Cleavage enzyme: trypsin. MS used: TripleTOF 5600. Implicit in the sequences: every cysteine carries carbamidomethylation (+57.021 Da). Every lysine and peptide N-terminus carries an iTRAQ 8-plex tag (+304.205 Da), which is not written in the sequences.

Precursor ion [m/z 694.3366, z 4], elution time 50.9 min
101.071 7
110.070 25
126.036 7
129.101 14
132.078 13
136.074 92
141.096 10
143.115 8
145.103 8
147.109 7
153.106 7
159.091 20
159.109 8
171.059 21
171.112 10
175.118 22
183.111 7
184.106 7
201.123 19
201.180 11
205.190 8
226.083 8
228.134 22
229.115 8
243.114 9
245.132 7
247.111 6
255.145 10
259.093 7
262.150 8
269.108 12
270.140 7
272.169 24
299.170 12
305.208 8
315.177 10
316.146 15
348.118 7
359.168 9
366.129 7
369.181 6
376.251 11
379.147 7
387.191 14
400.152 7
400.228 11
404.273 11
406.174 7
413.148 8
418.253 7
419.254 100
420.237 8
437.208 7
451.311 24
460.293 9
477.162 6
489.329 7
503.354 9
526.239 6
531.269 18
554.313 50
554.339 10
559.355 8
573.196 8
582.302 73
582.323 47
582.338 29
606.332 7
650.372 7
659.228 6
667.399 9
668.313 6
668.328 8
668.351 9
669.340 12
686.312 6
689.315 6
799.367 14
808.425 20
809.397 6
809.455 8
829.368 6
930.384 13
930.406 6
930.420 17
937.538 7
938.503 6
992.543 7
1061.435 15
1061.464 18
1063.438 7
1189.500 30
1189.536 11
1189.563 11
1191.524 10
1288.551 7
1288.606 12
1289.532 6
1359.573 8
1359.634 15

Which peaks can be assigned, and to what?
101.071 is imm. Q | 110.070 is imm. H | 136.074 is imm. Y | 175.118 is y_1 | 255.145 is y_2-NH3 | 272.169 is y_2 | 299.170 is int. AVQ | 316.146 is int. SDI | 348.118 is int. YSD-H2O | 366.129 is int. YSD | 400.228 is y_3 | 406.174 is int. NQY | 419.254 is b_1 | 531.269 is y_4 | 554.313 is a_2 | 582.323 is b_2 | 667.399 is a_3 | 668.328 is y_5 | 799.367 is y_6 | 809.455 is b_4 | 829.368 is y_14-NH3^2+ | 930.406 is y_7 | 1061.464 is y_8 | 1189.500 is y_9 | 1359.634 is y_11

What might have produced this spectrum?
NYINQYSDIAVQMMMHMQPR
Assignment confidence: confident, 99%
Close rivals: none found

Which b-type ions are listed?
b1, b2 and b4.

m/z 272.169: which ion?
The ion at m/z 272.169 is y_2, corresponding to the last 2 residues (PR), charge 1+.

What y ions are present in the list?
y1, y2, y3, y4, y5, y6, y7, y8, y9 and y11.

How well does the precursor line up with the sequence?
Theoretical m/z 694.3352; mass error +2.1 ppm.